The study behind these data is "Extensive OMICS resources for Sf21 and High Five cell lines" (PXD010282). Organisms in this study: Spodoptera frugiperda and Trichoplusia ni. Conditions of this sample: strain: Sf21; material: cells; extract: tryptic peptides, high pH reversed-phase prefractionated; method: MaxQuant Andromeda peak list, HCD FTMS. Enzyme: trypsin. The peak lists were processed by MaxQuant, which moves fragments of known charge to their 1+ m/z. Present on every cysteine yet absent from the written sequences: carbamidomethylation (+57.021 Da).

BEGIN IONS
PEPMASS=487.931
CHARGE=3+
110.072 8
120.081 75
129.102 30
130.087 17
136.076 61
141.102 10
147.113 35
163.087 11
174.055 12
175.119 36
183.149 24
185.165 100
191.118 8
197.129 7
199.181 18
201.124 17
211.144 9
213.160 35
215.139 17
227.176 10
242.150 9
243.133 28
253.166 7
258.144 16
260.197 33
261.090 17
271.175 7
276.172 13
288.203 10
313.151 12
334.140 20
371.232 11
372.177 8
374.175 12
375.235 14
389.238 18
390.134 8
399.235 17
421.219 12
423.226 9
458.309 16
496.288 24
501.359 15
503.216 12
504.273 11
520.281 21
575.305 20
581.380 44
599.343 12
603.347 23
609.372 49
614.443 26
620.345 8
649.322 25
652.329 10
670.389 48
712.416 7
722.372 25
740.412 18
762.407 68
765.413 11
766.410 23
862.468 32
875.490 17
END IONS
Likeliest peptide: LREPLMFADIEK, secure
Modifications: none; Intensity explained: 32%; Cleavages seen: 7 of 11; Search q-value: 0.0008; Neutral mass: 1460.771 Da
Peak identities:
- 147.11: y(1)+
- 389.24: y(3)+
- 575.31: y(5)+
- 722.37: y(6)+
- 399.24: b(3)+
- 496.29: b(4)+
- 609.37: b(5)+
- 740.41: b(6)+
- 129.10: y(1)-H2O+
- 130.09: y(1)-NH3+
- 258.14: y(2)-H2O+
- 371.23: y(3)-H2O+
- 253.17: b(2)-NH3+
- 191.12: b(3)-H2O++
- 581.38: a(5)+
- 712.42: a(6)+
- 334.14: int FAD
- 120.08: F immonium